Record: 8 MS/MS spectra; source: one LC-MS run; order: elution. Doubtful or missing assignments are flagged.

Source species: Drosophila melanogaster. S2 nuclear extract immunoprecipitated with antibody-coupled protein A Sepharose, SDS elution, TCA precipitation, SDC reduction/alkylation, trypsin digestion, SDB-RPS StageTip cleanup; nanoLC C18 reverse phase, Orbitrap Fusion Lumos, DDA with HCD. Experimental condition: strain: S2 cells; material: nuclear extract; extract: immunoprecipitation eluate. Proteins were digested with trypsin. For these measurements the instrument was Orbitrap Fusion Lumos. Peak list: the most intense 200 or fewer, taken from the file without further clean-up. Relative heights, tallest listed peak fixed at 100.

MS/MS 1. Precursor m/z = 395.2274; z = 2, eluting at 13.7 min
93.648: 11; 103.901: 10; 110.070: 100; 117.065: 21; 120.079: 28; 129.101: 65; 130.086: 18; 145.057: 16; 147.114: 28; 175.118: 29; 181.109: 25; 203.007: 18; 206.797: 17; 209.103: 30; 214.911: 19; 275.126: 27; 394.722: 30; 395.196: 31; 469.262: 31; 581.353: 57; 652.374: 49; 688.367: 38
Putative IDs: unassigned

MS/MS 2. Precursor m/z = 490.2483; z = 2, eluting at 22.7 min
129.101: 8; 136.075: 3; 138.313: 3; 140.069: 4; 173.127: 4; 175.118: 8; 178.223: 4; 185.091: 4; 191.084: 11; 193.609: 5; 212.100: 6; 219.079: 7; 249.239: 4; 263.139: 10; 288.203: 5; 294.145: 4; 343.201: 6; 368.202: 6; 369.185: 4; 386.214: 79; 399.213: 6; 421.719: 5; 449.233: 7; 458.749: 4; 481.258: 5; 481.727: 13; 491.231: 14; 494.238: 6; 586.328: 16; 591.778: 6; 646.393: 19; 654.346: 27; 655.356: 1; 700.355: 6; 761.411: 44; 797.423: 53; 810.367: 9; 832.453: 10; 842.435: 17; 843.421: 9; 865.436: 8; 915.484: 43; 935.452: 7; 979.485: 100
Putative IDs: {"M[Oxidation]ADGSTILR": "75%"}
Fragment assignments: 979.485 precursor, 761.411 y7, 646.393 y6, 481.727 precursor-NH3²⁺, 191.084 a2, 832.453 y8, 175.118 y1, 219.079 b2, 288.203 y2

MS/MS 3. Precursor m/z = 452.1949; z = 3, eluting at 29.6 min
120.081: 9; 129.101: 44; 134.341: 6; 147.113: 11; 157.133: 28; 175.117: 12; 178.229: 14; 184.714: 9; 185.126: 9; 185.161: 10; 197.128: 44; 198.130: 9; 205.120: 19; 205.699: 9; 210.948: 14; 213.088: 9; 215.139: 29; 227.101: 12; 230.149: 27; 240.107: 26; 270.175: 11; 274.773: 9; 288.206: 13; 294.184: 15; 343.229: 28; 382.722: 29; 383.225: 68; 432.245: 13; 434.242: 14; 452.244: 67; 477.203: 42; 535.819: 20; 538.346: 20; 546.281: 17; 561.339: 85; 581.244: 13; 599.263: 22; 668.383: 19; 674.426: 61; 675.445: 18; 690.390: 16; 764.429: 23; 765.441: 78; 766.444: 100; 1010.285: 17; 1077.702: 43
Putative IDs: none found

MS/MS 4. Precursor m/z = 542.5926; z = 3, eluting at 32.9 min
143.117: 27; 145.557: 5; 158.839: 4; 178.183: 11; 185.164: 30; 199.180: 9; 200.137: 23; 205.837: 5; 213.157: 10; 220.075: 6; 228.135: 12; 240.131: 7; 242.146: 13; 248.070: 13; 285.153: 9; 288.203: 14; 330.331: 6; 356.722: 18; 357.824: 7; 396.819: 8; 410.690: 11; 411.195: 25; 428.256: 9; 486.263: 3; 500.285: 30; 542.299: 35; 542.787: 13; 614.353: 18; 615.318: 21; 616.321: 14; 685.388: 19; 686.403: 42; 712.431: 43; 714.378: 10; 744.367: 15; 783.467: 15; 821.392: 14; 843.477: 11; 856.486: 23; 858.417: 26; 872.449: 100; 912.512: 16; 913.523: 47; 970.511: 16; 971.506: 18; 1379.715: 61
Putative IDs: {"SC[Carbamidomethyl]FGDFEAPAAKPTK": "85%"}
Backbone bonds with an ion: 4 of 14 | Organism: Drosophila melanogaster | Residues whose order the peaks leave open: S1-C2, F3-F6, P9-K15
Fragment assignments: 712.431 y7, 356.722 y7²⁺, 912.512 y9, 783.467 y8, 248.070 b2, 220.075 a2

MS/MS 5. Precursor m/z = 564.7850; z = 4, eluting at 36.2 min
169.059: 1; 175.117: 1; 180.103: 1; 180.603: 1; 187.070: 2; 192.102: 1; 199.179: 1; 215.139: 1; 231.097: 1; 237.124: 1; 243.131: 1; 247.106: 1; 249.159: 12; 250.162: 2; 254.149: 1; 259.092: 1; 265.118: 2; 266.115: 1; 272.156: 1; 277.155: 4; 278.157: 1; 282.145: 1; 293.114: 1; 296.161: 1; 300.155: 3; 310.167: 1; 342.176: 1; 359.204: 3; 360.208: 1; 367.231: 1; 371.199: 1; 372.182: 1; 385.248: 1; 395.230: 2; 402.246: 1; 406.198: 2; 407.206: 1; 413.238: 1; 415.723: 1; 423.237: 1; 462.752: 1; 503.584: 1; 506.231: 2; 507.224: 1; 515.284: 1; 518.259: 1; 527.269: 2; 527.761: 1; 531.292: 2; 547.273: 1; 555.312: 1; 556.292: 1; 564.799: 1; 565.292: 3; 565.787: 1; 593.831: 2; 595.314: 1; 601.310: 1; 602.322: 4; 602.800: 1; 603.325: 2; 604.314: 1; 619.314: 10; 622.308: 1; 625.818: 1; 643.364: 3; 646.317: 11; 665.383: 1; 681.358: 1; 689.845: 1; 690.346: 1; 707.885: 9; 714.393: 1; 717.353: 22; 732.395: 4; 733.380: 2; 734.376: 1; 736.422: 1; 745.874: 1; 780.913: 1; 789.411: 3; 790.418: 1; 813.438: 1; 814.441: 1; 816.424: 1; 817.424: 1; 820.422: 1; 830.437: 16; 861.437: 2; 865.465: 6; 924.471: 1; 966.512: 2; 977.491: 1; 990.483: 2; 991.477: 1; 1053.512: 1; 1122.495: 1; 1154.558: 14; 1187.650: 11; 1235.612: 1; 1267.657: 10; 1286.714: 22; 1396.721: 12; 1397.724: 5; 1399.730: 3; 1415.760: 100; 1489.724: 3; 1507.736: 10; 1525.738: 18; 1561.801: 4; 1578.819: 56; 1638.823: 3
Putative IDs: none found
Some peaks fit a peptide that may have been co-isolated: EGILADENLR [z=2] - 175.117 y1, 187.070 b2, 300.155 b3, 402.246 y3, 413.238 b4, 531.292 y4, 646.317 y5, 717.353 y6, 830.437 y7

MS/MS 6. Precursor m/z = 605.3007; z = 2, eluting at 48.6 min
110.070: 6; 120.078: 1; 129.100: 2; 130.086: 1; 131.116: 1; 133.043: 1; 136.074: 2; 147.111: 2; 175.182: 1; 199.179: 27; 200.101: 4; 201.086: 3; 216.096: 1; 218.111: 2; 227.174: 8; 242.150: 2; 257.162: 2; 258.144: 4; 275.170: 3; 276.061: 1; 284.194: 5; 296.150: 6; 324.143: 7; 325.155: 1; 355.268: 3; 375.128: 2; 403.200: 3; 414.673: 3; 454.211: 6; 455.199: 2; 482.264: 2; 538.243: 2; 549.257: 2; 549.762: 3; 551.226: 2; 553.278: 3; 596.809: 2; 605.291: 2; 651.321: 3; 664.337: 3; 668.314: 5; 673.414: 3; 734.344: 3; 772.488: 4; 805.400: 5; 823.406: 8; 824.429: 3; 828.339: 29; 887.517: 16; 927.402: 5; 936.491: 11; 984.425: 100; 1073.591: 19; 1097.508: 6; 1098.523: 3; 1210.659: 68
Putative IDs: unidentified
Some peaks fit a peptide that may have been co-isolated: HWDVLTAIQK [z=2] - 147.111 y1, 275.170 y2, 324.143 b2, 538.243 b4, 651.321 b5, 772.488 y7, 823.406 b7, 887.517 y8, 936.491 b8

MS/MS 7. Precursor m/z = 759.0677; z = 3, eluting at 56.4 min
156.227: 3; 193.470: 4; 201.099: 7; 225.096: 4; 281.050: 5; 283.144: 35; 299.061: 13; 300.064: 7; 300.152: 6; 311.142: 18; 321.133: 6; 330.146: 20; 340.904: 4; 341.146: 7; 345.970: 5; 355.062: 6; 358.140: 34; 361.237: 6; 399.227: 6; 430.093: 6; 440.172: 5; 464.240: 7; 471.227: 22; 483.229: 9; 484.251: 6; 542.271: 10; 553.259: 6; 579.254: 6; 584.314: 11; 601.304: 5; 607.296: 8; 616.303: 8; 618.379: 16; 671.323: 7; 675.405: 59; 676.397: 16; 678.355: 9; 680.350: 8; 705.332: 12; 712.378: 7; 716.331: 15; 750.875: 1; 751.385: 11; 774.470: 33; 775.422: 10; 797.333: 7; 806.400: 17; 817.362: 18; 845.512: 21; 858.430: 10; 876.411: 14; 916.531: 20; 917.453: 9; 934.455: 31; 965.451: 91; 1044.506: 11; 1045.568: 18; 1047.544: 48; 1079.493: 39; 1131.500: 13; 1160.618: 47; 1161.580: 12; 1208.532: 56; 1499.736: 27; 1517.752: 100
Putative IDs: unidentified
Some peaks fit a peptide that may have been co-isolated: YFENPYYFYGR [z=2] - 311.142 b2, 542.271 y4, 705.332 y5, 965.451 y7, 1079.493 y8, 1208.532 y9

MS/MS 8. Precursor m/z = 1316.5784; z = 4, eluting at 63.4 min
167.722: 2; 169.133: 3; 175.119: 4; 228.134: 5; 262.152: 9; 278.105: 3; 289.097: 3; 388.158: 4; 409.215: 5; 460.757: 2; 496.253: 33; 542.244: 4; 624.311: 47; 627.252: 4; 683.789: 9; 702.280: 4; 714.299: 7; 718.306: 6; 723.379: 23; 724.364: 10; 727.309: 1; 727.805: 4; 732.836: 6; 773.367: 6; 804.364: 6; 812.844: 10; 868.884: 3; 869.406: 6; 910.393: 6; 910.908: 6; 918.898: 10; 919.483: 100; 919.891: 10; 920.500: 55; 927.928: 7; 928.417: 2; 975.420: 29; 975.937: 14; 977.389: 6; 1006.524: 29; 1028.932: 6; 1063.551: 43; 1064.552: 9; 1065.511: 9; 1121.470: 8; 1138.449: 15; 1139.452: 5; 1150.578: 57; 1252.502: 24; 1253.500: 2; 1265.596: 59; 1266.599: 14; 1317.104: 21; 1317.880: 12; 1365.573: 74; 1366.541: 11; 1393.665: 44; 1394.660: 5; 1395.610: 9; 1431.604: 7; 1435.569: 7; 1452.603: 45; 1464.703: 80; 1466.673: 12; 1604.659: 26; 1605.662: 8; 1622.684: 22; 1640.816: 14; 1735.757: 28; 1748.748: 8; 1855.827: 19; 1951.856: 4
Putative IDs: no peptide assigned